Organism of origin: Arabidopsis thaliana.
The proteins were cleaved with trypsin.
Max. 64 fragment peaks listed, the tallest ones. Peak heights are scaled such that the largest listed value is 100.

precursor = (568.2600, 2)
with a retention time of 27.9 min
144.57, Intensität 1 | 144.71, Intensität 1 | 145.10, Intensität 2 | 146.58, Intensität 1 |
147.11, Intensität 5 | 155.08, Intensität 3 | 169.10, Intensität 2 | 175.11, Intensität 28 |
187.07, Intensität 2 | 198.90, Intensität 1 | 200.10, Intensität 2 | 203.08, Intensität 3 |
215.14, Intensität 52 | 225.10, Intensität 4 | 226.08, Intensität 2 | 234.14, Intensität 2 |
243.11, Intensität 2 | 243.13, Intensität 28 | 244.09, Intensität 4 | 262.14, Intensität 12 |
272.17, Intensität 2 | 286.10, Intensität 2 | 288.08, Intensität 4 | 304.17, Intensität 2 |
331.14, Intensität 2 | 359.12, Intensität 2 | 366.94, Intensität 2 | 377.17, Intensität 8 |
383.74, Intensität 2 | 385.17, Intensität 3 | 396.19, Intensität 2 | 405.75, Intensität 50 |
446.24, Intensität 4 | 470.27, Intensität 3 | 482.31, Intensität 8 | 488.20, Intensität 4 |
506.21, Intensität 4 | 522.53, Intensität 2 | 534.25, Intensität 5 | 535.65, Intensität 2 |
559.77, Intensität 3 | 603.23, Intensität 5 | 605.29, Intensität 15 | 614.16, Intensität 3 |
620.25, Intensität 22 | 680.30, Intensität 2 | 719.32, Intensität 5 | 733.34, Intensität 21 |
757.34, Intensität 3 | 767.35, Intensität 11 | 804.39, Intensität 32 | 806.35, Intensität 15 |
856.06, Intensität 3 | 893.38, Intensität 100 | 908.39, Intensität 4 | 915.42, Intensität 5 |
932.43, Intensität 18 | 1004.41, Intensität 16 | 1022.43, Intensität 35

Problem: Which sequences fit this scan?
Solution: IESSVNEDDK - 99%

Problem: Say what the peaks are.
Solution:
893.38,y8
215.14,a2
1022.43,y9
243.13,b2
620.25,y5
1004.41,y9-18
806.35,y7
262.14,y2
377.17,y3
719.32,y6
147.11,y1
603.23,y5-17
506.21,y4
244.09,internal NE
488.20,y4-18
359.12,internal NED
226.08,internal NE-18

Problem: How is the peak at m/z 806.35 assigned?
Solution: m/z 806.35: y7, the last 7 residues (SVNEDDK), charge 1+.